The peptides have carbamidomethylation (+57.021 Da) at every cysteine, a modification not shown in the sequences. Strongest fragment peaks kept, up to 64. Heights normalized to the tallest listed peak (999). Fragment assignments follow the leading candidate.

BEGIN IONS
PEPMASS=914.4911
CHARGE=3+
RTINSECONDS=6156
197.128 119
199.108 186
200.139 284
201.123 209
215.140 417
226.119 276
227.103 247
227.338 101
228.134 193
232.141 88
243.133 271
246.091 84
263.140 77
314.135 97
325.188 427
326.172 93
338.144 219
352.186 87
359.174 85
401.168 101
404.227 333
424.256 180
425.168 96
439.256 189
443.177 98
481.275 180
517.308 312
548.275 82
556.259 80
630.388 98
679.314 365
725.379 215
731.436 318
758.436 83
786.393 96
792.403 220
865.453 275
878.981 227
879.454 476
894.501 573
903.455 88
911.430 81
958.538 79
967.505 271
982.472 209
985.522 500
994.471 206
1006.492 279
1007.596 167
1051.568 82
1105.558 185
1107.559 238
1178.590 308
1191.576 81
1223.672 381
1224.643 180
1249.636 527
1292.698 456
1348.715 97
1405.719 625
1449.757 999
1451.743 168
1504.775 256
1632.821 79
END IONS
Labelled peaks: 199.11: internal-PT, 215.14: a2, 227.10: internal-PE, 232.14: y2, 243.13: b2, 314.14: internal-PES, 326.17: b3-H2O, 401.17: internal-PTSD, 404.23: y4, 439.26: b4-H2O, 443.18: internal-PESE, 517.31: y5, 556.26: internal-PESEI, 630.39: y6, 725.38: y13²⁺, 731.44: y7, 878.98: y16²⁺, 894.50: y8, 967.51: b9-H2O, 985.52: b9, 1007.60: y9, 1223.67: y11, 1292.70: b12, 1449.76: y13
Putative IDs: {"EITLKPTSDPPLPESEIYTLLATGR": "90%"}
Monoisotopic mass: 2740.4535 Da
Error: -0.7 ppm
Matched intensity: 46%
Bonds covered: 11 of 24
Organism: Myxococcus xanthus
Further peaks fit a co-eluting peptide: VPQVGVAAIDWAVFGSGR/2 at m/z 914.98, with 197.13: b2, 325.19: b3, 424.26: b4, 481.28: b5, 994.47: y9, 1107.56: y10, 1178.59: y11, 1249.64: y12, 1405.72: y14

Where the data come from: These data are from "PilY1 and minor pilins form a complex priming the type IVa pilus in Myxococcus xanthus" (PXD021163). The sample was obtained from Myxococcus xanthus DK 1622. The sample: strain: DK1622 derivative. The digesting enzyme was trypsin. Spectra were acquired on Q Exactive.